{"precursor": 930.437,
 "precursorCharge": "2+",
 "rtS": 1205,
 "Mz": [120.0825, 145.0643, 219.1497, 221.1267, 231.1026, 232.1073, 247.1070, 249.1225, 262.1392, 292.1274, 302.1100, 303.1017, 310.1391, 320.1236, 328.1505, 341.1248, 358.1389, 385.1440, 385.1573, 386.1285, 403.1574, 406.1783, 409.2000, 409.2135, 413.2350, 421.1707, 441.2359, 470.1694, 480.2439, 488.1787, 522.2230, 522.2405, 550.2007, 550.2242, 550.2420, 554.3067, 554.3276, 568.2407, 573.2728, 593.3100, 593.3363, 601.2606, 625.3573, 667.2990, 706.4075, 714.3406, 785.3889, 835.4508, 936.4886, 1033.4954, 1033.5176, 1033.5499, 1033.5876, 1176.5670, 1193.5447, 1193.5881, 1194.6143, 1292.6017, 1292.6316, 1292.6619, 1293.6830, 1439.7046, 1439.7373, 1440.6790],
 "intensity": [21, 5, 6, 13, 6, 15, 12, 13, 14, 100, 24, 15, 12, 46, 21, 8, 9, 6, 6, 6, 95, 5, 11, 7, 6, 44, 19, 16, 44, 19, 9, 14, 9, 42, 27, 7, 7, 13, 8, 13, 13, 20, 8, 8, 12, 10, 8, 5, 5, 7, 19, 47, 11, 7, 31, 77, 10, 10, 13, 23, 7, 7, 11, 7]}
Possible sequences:
  (+57.02)-DFTFVC(+57.02)PTEIIAFDK	70%
Measured neutral mass: 1858.859 Da
Peak assignments: 120.08 = immonium F; 221.13 = internal FT-CO; 249.12 = internal FT; 262.14 = y2; 292.13 = a2; 302.11 = b2-H2O; 310.14 = internal PTE-H2O; 320.12 = b2; 328.15 = internal PTE; 403.16 = b3-H2O; 409.21 = y3; 421.17 = b3; 441.24 = internal PTEI; 480.24 = y4; 488.18 = internal C(+57.02)PTE; 550.22 = b4-H2O; 568.24 = b4; 593.34 = y5; 625.36 = internal PTEIIA; 667.30 = b5; 706.41 = y6; 835.45 = y7; 936.49 = y8; 1033.55 = y9; 1176.57 = y10-NH3; 1193.59 = y10; 1292.66 = y11; 1439.74 = y12

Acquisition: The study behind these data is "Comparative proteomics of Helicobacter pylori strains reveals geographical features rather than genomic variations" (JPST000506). Recorded for this sample: organism: Helicobacter pylori. The peptides result from digestion with trypsin.